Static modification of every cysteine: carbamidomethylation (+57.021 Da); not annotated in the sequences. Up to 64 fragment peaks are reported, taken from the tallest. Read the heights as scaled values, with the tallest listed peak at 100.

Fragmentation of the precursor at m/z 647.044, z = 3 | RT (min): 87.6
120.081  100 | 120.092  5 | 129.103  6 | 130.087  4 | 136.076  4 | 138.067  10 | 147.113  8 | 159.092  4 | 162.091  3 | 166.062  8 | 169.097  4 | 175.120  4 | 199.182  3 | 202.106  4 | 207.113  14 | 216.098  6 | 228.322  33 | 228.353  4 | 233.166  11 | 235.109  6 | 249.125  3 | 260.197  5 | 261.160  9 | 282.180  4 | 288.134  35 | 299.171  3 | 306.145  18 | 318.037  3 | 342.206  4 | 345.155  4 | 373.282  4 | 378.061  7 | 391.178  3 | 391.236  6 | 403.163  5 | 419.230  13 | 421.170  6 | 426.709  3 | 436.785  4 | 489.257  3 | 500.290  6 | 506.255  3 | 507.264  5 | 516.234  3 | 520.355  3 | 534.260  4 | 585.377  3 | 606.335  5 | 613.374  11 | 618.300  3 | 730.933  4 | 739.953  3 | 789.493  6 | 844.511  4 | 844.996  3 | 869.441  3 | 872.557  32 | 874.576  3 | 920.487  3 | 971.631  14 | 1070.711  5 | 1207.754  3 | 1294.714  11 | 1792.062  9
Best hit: FSQVQAAHVVPAIAFLIK
Confidence: 0.99
Modified residues: none; Calculated monoisotopic mass: 1938.1091 Da; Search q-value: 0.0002; Order taken from the database: Q3-A7, P11-A14
Fragment assignments:
120.081  100 imm. F | 120.092  5 n/a | 129.103  6 y1-18 | 130.087  4 y1-17 | 136.076  4 n/a | 138.067  10 n/a | 147.113  8 y1 | 159.092  4 n/a | 162.091  3 n/a | 166.062  8 n/a | 169.097  4 int PA | 175.120  4 n/a | 199.182  3 n/a | 202.106  4 n/a | 207.113  14 a2 | 216.098  6 int SQ | 228.322  33 n/a | 228.353  4 n/a | 233.166  11 int FL-28 | 235.109  6 b2 | 249.125  3 n/a | 260.197  5 y2 | 261.160  9 int FL | 282.180  4 int PAI | 288.134  35 n/a | 299.171  3 int VQA | 306.145  18 n/a | 318.037  3 n/a | 342.206  4 n/a | 345.155  4 b3-18 | 373.282  4 y3 | 378.061  7 n/a | 391.178  3 n/a | 391.236  6 n/a | 403.163  5 n/a | 419.230  13 n/a | 421.170  6 n/a | 426.709  3 b8-17^2 | 436.785  4 y8^2 | 489.257  3 n/a | 500.290  6 int PAIAF | 506.255  3 n/a | 507.264  5 n/a | 516.234  3 n/a | 520.355  3 y4 | 534.260  4 n/a | 585.377  3 n/a | 606.335  5 n/a | 613.374  11 int PAIAFL | 618.300  3 n/a | 730.933  4 y14-17^2 | 739.953  3 n/a | 789.493  6 n/a | 844.511  4 y16-17^2 | 844.996  3 n/a | 869.441  3 b8 | 872.557  32 y8 | 874.576  3 n/a | 920.487  3 n/a | 971.631  14 y9 | 1070.711  5 y10 | 1207.754  3 y11 | 1294.714  11 n/a | 1792.062  9 y17

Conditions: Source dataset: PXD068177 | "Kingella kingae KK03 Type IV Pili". Taxonomy: Kingella kingae PYKK081. Recorded for this sample: strain: KK03; genotype: wild type; material: purified type IV pili; medium: chocolate agar. The digesting enzyme was trypsin. The measurements were made on Orbitrap Exploris 480.